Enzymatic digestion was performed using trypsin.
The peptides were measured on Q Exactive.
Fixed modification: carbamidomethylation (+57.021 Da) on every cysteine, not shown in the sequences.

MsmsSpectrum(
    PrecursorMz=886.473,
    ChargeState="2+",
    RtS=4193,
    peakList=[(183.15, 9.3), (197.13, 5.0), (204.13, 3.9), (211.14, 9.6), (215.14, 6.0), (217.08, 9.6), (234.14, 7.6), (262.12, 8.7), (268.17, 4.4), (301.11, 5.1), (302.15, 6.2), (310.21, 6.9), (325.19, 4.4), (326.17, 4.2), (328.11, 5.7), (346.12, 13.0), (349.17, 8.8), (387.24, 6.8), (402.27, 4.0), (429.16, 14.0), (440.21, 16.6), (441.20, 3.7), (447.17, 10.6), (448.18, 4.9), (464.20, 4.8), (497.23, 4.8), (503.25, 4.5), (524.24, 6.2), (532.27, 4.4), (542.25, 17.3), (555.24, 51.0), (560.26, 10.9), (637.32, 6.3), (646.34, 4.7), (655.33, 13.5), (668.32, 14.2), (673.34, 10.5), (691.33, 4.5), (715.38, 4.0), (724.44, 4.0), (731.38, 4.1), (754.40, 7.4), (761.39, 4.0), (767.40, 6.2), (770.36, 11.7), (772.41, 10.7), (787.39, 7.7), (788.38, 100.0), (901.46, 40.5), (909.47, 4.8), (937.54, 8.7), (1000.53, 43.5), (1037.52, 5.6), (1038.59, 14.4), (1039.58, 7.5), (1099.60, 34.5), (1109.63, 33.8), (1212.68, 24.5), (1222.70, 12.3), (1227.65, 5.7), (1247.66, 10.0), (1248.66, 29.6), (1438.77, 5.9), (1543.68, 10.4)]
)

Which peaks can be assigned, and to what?
197.13	internal TL-H2O
211.14	internal LP
215.14	internal TL
217.08	b2
234.14	y2
268.17	internal LPG
310.21	internal VLP
325.19	internal LPGG
328.11	b3-H2O
346.12	b3
349.17	y3
429.16	b4-H2O
440.21	internal PGGLD
447.17	b4
464.20	y4
542.25	b5-H2O
555.24	internal PGGLDN(+0.98)
560.26	b5
655.33	b6-H2O
673.34	b6
691.33	y7
754.40	b7-H2O
770.36	y8-H2O
772.41	b7
788.38	y8
901.46	y9
1000.53	y10
1099.60	y11
1212.68	y12

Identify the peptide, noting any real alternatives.
TDETLLVVLPGGLDN(+0.98)SK
ID confidence: very high

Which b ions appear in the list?
b2, b3, b4, b5, b6 and b7.

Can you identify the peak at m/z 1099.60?
For m/z 1099.60, the assignment is y11: the last 11 residues (VVLPGGLDNSK), charge 1+.

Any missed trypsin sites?
No missed cleavages.

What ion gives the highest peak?
Peak at m/z 788.38, assigned y8: the last 8 residues (PGGLDNSK), charge 1+.